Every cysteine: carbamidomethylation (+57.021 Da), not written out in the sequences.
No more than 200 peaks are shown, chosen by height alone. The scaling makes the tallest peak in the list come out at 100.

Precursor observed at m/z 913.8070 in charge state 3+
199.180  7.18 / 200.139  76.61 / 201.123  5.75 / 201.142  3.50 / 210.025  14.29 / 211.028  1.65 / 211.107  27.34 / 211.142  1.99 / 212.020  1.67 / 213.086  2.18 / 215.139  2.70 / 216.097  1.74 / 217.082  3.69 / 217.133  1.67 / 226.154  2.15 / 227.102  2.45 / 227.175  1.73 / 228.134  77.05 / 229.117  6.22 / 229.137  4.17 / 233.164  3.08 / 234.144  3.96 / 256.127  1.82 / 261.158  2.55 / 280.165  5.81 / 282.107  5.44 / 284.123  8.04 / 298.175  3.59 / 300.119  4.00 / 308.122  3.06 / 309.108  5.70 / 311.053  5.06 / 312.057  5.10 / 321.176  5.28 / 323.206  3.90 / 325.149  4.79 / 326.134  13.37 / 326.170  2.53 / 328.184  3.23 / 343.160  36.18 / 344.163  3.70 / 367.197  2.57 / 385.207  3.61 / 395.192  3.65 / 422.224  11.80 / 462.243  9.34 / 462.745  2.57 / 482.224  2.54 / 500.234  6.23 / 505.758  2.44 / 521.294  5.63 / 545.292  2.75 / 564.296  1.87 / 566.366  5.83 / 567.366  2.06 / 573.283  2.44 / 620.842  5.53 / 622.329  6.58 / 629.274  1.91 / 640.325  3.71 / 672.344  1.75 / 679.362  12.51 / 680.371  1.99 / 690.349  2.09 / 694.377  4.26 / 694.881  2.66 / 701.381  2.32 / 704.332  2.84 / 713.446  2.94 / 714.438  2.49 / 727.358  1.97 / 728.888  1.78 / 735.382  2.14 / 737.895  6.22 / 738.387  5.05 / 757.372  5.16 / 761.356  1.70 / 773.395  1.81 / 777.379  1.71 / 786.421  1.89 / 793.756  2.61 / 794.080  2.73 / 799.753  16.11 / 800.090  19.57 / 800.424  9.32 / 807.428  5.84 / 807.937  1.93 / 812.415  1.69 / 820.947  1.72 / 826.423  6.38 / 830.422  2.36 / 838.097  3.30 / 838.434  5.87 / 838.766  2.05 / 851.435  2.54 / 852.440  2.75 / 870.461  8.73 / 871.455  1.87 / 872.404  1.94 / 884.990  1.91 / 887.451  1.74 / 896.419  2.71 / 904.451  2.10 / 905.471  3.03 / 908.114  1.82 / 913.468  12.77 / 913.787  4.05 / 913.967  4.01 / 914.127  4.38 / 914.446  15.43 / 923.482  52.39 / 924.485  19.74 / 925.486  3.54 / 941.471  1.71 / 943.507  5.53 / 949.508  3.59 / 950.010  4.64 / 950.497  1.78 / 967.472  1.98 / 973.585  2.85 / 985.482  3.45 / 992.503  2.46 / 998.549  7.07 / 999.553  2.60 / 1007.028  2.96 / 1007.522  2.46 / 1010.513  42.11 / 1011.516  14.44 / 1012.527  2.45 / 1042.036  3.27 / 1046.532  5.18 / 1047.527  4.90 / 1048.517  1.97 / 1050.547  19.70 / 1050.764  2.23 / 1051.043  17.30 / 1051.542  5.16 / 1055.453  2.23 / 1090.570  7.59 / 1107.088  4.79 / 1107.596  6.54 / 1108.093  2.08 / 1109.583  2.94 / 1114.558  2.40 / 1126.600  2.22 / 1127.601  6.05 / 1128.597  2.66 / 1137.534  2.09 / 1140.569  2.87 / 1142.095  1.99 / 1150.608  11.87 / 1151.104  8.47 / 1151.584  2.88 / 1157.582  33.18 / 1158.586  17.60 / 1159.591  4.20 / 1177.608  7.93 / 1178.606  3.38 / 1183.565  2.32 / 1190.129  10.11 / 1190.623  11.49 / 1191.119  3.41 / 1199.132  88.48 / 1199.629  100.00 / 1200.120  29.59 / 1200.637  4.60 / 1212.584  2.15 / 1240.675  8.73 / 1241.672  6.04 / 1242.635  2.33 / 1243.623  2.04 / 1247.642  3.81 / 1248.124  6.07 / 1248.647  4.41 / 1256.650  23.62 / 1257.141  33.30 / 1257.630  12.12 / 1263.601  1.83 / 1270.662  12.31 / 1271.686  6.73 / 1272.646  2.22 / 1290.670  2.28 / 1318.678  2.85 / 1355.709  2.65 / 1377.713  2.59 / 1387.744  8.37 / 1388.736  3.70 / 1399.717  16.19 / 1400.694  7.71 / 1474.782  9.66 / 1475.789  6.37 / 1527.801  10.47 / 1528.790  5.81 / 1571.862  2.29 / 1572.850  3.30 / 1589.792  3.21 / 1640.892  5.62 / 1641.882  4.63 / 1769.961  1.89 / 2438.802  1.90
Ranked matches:
1. NLDPSISDEKLKEIFSPFGTVTSSK (99%)
Mods: none
Formula: C122H195N29O42
Calculated mass: 2738.4014 Da
Precursor mass error: -0.8 ppm
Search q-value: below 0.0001
Species: Arabidopsis thaliana
Precursor neutral mass: 2738.399 Da
Residues whose order the peaks leave open: N1-L2, G19-T20, S24-K25
Marked peaks: 200.139 a2, 201.123 SI internal, 201.142 a2+i, 211.107 b2-17, 213.086 DP internal, 228.134 b2, 229.117 LD internal, 229.137 b2+i, 233.164 IF-28 internal, 234.144 y2, 261.158 IF internal, 280.165 PSI-18 internal, 282.107 DPS-18 internal, 298.175 PSI internal, 300.119 DPS internal, 321.176 y3, 325.149 b3-18, 326.134 b3-17, 326.170 LDP internal, 343.160 b3, 344.163 b3+i, 385.207 PSIS internal, 422.224 y4, 462.243 y9^2, 462.745 y9^2+i, 500.234 PSISD internal, 505.758 y10^2, 521.294 y5, 629.274 PSISDE internal, 640.325 b6, 679.362 y7, 680.371 y7+i, 727.358 b7, 735.382 b13^2, 799.753 y22^3, 800.090 y22^3+i, 800.424 y22^3+2i, 820.947 y15^2, 826.423 y8, 838.097 y23^3, 838.434 y23^3+i, 838.766 y23^3+2i, 884.990 y16^2, 905.471 y9-18, 923.482 y9, 924.485 y9+i, 925.486 y9+2i, 949.508 y17^2, 950.010 y17^2+i, 992.503 y10-18, 1007.028 y18^2, 1007.522 y18^2+i, 1010.513 y10, 1011.516 y10+i, 1012.527 y10+2i, 1042.036 y19-17^2, 1050.547 y19^2, 1051.043 y19^2+i, 1051.542 y19^2+2i, 1107.088 y20^2, 1107.596 y20^2+i, 1108.093 y20^2+2i, 1140.569 y11-17, 1142.095 y21-17^2, 1150.608 y21^2, 1151.104 y21^2+i, 1157.582 y11, 1158.586 y11+i, 1159.591 y11+2i, 1190.129 y22-18^2, 1190.623 y22-18^2+i, 1191.119 y22-18^2+2i, 1199.132 y22^2, 1199.629 y22^2+i, 1247.642 y23-18^2, 1248.124 y23-17^2, 1256.650 y23^2, 1257.141 y23^2+i, 1270.662 y12, 1399.717 y13, 1527.801 y14, 1640.892 y15, 1641.882 y15+i

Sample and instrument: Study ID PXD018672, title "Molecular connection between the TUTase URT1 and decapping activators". The sample was prepared from Arabidopsis thaliana. The proteins were cleaved with trypsin.